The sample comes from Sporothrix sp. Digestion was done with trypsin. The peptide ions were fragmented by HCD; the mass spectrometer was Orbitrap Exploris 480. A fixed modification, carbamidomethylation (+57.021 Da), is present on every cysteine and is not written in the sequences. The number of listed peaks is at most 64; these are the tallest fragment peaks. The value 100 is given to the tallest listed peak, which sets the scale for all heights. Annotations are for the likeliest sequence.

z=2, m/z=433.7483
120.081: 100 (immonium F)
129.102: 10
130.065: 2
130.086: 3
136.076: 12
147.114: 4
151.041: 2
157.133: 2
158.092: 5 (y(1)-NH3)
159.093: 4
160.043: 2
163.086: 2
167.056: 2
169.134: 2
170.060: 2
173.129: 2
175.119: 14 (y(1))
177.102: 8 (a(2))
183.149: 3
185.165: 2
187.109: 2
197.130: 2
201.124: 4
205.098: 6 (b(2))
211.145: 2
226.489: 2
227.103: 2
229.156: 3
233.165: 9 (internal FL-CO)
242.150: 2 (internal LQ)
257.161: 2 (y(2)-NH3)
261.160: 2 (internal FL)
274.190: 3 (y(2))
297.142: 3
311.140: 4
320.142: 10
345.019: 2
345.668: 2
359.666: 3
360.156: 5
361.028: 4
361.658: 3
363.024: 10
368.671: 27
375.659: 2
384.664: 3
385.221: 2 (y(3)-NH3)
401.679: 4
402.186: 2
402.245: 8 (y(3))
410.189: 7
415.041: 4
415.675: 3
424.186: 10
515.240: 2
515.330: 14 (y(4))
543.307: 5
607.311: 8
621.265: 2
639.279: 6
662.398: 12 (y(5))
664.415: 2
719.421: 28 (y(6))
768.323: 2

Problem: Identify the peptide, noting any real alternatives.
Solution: FGFLQVR - 99%

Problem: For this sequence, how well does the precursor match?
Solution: +1.2 ppm, based on a calculated m/z of 433.7478.